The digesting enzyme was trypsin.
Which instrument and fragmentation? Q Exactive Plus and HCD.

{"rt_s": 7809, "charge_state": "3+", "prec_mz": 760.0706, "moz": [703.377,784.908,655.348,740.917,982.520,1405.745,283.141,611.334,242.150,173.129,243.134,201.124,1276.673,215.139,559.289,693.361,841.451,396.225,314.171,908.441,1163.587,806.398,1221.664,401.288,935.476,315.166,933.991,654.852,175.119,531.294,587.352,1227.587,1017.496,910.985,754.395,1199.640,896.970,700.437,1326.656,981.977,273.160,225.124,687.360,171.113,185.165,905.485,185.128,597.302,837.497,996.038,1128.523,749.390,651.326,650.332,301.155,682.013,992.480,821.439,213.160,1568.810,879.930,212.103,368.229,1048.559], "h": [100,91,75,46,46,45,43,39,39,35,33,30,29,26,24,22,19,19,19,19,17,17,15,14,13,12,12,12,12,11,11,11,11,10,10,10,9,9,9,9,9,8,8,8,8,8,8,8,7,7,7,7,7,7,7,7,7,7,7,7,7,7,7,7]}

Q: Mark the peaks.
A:
- 703.377: y(13)++
- 784.908: y(14)++
- 655.348: y(18)+++
- 982.520: y(18)++
- 1405.745: y(13)+
- 283.141: int(PGQ)
- 611.334: y(11)++
- 242.150: int(QI)
- 173.129: a(2)+
- 201.124: b(2)+
- 559.289: int(PGQIY)
- 693.361: b(7)-NH3+
- 841.451: y(15)++
- 396.225: int(PGQI)
- 1221.664: y(11)+
- 401.288: y(3)+
- 315.166: b(3)+
- 933.991: y(17)++
- 654.852: y(12)++
- 175.119: y(1)+
- 587.352: y(5)+
- 754.395: p-NH3+++
- 896.970: y(16)-NH3++
- 700.437: y(6)+
- 905.485: y(16)++
- 185.128: int(LA)
- 597.302: b(6)+
- 837.497: y(7)+
- 1568.810: y(14)+
- 212.103: int(NP)

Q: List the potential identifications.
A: SLNPGQIYPSPSAEHLADLLR
Estimated confidence: 0.99
Probably mixed in: LEAFGFNAVVVDGHDVEELSK, 3+, precursor 759.05. Ions: b(2)+ 243.134, b(3)+ 314.171, y(10)+ 1128.523, y(11)+ 1227.587, y(12)+ 1326.656